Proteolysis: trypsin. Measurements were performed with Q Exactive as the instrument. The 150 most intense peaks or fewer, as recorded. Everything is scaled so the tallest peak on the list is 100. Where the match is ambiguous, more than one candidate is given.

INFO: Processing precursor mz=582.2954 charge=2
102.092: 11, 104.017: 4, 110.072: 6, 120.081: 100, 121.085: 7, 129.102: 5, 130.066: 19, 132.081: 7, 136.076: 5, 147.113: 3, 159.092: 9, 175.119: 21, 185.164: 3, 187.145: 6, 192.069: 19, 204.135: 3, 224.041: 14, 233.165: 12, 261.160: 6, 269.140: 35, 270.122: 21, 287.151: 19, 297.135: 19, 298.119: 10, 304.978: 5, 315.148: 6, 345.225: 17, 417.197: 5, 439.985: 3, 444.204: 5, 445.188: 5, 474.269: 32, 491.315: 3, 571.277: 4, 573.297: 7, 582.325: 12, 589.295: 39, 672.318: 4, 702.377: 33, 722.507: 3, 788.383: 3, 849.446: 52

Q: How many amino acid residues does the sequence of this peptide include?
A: The peptide is 9 residues long.

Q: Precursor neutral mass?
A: It is 1162.576 Da, since (m/z − 1.00728) × 2 gives that value.

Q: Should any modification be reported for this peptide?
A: No, there is none to report.

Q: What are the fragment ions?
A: 175.119 y1, 345.225 y3, 474.269 y4, 589.295 y5, 702.377 y6, 849.446 y7, 315.148 b2, 297.135 b2-H2O, 298.119 b2-NH3, 444.204 b3-H2O, 445.188 b3-NH3, 672.318 b5-H2O, 287.151 a2, 573.297 parent-H2O^2, 233.165 int. FL-CO, 261.160 int. FL, 120.081 imm. F, 159.092 imm. W, 121.085 imm. F M+1

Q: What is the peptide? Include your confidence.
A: QWFLDEGLR
Match probability: 99%

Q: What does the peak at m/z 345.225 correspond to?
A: m/z 345.225 = y3; the last 3 residues (GLR), charge 1+.

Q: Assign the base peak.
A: m/z 120.081 is labelled imm. F, which refers to the immonium ion of phenylalanine.